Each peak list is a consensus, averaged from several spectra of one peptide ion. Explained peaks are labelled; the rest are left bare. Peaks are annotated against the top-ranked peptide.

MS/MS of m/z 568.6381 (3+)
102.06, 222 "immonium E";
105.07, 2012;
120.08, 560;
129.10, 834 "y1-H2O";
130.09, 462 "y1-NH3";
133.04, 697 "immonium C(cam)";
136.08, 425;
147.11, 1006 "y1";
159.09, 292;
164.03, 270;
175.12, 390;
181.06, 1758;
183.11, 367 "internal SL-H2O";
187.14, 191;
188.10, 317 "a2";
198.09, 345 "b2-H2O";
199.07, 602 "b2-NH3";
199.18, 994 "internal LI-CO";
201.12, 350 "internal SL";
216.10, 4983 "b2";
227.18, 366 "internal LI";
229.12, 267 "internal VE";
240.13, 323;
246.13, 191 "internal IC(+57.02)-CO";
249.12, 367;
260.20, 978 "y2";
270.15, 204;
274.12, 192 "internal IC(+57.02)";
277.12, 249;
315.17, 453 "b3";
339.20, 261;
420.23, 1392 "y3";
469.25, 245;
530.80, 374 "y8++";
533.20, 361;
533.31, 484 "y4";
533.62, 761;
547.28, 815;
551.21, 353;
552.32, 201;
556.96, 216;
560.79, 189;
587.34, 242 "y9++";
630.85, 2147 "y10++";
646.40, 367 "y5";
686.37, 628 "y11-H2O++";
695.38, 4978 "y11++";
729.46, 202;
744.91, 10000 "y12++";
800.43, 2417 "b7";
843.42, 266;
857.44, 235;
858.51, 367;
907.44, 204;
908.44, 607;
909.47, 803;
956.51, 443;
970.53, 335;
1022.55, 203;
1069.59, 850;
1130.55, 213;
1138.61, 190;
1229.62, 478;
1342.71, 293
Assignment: SQVESLREELIC(+57.02)LK
Posterior probability: 0.99
Formula: C72H126N20O25S | Calculated mass: 1702.8924 Da | Share of listed intensity explained: 69% | From protein: Keratin, type I cuticular Ha4 (KRT34, O76011) | Protein positions: 178-191 | Species: Homo sapiens

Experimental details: The sample comes from Homo sapiens. Fragmentation type: HCD.